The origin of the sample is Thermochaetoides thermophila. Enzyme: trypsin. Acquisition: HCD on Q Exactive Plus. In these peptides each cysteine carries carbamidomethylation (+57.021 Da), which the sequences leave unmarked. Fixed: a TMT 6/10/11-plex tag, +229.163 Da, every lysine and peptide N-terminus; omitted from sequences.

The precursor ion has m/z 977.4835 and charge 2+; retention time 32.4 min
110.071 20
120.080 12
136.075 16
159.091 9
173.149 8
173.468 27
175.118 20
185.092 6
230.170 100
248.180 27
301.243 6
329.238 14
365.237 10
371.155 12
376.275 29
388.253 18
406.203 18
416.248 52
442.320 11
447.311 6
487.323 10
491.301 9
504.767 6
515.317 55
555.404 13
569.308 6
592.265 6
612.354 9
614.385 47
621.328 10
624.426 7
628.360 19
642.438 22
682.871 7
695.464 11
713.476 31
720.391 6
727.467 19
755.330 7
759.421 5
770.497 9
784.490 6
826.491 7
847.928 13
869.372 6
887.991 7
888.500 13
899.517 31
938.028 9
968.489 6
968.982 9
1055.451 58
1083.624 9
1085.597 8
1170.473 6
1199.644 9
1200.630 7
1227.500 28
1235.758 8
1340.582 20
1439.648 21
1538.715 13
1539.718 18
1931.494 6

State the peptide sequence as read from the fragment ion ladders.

From precursor m/z 977.4835 and charge 2+, the neutral mass comes to 1952.952 Da.

Series: y; read from: C-terminus; start: water plus a proton (19.018):
y1 175.118: +156.100 = R
y? 406.203: +231.085 = a gap that could be A + C(+57.02)
y? 592.265: +186.062 = a gap that could be W, or A + D, or E + G
y? 755.330: +163.065 = Y
y? 869.372: +114.042 = N
y? 1055.451: +186.079 = W
y? 1170.473: +115.022 = D
y? 1227.500: +57.027 = G
y? 1340.582: +113.082 = L/I
y? 1439.648: +99.066 = V
y? 1538.715: +99.067 = V
Whole peptide (MH+) minus the last y ion: 415.24 = W with the terminal +229.16

b ladder, starting at 1.007 for a proton, read from the N-terminus:
b1 416.248: +415.241 = W with the terminal +229.16
b2 515.317: +99.069 = V
b3 614.385: +99.068 = V
b4 727.467: +113.082 = L/I
b5 784.490: +57.023 = G
b6 899.517: +115.027 = D
b7 1085.597: +186.080 = W
b8 1199.644: +114.047 = N

Combined: WVVLGDWNY[186.062 Da][231.085 Da]R. These steps give only the mass of each gap. Each L may be isoleucine.

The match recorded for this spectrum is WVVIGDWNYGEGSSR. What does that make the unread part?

186.062 Da is GE, whose residues add up to 186.064.
231.085 Da is GSS, whose residues add up to 231.086.
Calculated mass 1952.958 Da; observed 1952.952 Da.

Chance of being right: 99%
Assigned peaks: immonium Y 136.075 | immonium W 159.091 | y1 175.118 | whole tag 230.170 | a1 388.253 | y4 406.203 | b1 416.248 | a2 487.323 | b2 515.317 | y6 592.265 | b3 614.385 | b4 727.467 | y7 755.330 | b5 784.490 | y8 869.372 | b6 899.517 | y9 1055.451 | b7 1085.597 | y10 1170.473 | b8 1199.644 | y11 1227.500 | y12 1340.582 | y13 1439.648 | y14 1538.715 | y14 13C 1539.718